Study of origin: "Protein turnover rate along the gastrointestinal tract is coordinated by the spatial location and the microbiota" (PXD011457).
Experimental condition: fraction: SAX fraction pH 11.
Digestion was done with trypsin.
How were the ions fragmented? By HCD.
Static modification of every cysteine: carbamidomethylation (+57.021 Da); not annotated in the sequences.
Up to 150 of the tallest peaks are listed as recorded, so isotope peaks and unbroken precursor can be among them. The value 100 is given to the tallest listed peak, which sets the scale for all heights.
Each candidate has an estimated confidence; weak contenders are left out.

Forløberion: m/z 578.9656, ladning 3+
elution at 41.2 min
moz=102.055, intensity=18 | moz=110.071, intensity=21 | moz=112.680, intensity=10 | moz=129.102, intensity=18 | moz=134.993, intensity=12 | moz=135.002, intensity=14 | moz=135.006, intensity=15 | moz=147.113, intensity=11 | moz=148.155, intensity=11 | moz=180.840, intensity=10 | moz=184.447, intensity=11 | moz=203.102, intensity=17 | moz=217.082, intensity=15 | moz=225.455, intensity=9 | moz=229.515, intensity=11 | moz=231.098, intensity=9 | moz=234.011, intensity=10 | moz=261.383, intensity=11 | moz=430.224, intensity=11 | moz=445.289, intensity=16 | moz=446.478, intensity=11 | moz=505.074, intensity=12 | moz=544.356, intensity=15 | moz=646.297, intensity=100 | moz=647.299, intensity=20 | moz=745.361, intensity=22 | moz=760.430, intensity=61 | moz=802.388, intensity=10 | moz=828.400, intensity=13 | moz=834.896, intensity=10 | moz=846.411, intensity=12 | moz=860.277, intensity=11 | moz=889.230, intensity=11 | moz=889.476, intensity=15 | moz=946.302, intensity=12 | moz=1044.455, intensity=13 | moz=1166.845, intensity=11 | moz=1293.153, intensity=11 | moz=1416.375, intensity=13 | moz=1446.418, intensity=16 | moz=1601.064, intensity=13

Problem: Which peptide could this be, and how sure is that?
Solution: RLCTDVTESEVARAK
Assignment confidence: firm
Close rivals: -

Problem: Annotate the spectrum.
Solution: y1 (147.113), y4 (445.289), y5 (544.356), y7 (760.430), y8 (889.476), b3 (430.224), b5 (646.297), b6 (745.361), b7 (846.411), y1-H2O (129.102), b7-H2O (828.400), int(TE-CO) (203.102), int(TD) (217.082), int(TE) (231.098), immonium E (102.055), b5 iso1 (647.299)

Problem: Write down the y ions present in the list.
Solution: y1, y4, y5, y7 and y8.

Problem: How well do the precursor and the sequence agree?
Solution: +1.1 ppm, based on a calculated m/z of 578.9650.